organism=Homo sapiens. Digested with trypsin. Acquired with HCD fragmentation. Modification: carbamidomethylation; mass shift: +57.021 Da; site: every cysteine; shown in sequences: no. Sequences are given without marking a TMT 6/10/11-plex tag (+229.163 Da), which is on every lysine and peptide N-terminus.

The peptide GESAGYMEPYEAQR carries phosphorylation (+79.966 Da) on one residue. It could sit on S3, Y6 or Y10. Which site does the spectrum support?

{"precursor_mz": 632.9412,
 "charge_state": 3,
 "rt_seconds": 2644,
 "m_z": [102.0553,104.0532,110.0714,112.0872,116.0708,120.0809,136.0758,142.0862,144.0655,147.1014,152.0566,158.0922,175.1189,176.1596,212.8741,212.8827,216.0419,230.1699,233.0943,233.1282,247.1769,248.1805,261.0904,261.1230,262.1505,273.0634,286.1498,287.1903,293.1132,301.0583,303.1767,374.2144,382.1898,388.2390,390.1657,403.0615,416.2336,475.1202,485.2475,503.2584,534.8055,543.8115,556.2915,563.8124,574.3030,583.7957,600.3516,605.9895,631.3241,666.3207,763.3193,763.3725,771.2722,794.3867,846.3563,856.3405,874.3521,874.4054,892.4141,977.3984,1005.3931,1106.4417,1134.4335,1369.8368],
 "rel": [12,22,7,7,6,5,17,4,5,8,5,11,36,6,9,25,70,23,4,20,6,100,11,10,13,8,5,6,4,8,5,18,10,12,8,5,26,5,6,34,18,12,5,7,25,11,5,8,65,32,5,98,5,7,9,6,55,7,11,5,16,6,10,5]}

Site assignment: Y6 (GESAGY(+79.97)MEPYEAQR). The ion evidence from b4 at 574.3030 and b5 at 631.3241 matches a modified Y6 and not a modification on S3. For y5 at 666.3207, y6 at 763.3725 and b6 at 874.3521, Y6 gives a match and placement on Y10 gives none.

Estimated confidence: firm
Peak assignments: y6 (763.37); imm. Y(ph) (216.04); b5 (631.32); b6 (874.35); y1 (175.12); y5 (666.32); b2 (416.23); b4 (574.30); cleaved tag (230.17); imm. M (104.05); internal-PY-28 (233.13); y3 (374.21); imm. Y (136.08); b7 (1005.39); imm. E (102.06); a2 (388.24); y7 (892.41); internal-ME (261.09); y1-17 (158.09); b8 (1134.43); internal-PY (261.12); y6^2+ (382.19); a6 (846.36); internal-GY(+79.97) (301.06); internal-EPY (390.17); internal-GY(+79.97)-28 (273.06); imm. R-17 (112.09); y7-18 (874.41); y4-18 (485.25); a8 (1106.44); b6-18 (856.34); b1 (287.19); b4-18 (556.29); a7 (977.40); y2-17 (286.15); y2 (303.18); internal-YE (293.11); internal-ME-28 (233.09)